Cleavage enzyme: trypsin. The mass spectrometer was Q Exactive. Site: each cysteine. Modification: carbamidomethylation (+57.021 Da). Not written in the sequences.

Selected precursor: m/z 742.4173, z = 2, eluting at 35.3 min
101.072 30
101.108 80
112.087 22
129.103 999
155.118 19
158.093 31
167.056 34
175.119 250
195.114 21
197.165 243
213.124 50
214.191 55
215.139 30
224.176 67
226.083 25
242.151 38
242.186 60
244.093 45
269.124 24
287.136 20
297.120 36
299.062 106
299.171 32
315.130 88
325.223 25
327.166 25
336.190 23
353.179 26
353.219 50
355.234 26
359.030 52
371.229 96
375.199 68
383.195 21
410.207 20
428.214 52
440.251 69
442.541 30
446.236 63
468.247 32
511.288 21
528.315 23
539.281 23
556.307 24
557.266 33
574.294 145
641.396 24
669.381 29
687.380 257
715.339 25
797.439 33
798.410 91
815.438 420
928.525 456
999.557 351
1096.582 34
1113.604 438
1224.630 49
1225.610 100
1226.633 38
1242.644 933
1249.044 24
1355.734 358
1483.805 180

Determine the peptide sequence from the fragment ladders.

For precursor m/z 742.4173 and charge 2+: neutral mass 1482.820 Da.

Reading the y ions from the C-terminus, with water plus a proton (19.018) as the start:
y1 175.119: +156.101 = R
y3 375.199: +200.080 = tentatively A + E, order unknown
y4 446.236: +71.037 = A
y5 574.294: +128.058 = Q
y6 687.380: +113.086 = L/I
y7 815.438: +128.058 = Q
y8 928.525: +113.087 = L/I
y9 999.557: +71.032 = A
y10 1113.604: +114.047 = N
y11 1242.644: +129.040 = E
y12 1355.734: +113.090 = L/I
Spacing between the final y ion and MH+: 128.09 = K

Here is the b series, read from the N-terminus and starting from a proton (1.007):
b2 242.186: +241.179 = tentatively K + L/I, order unknown
b3 371.229: +129.043 = E
b5 556.307: +185.078 = tentatively A + N, or G + Q, order unknown

That gives KLENALQLQA{200.080}R; these steps do not settle the rest. L stands for leucine or isoleucine, which have the same mass.

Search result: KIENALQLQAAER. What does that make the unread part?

AE accounts for the 200.080 gap (calc. 200.080).
Total: 1482.815 Da calculated, 1482.820 Da from the precursor.

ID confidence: firm
Ions assigned: 175.119 (y(1)); 375.199 (y(3)); 446.236 (y(4)); 574.294 (y(5)); 687.380 (y(6)); 815.438 (y(7)); 928.525 (y(8)); 999.557 (y(9)); 1113.604 (y(10)); 1242.644 (y(11)); 1355.734 (y(12)); 242.186 (b(2)); 371.229 (b(3)); 556.307 (b(5)); 158.093 (y(1)-NH3); 287.136 (y(2)-NH3); 557.266 (y(5)-NH3); 798.410 (y(7)-NH3); 1096.582 (y(10)-NH3); 1224.630 (y(11)-H2O); 1225.610 (y(11)-NH3); 224.176 (b(2)-H2O); 353.219 (b(3)-H2O); 468.247 (b(4)-NH3); 539.281 (b(5)-NH3); 511.288 (b(9)-NH3++); 101.108 (a(1)); 214.191 (a(2)); 528.315 (a(5)); 226.083 (internal EN-H2O); 242.151 (internal LQ); 244.093 (internal EN); 297.120 (internal ENA-H2O); 299.171 (internal NAL); 315.130 (internal ENA); 355.234 (internal LQL); 428.214 (internal IENA); 101.072 (Imm-Q); 112.087 (Imm-R-NH3)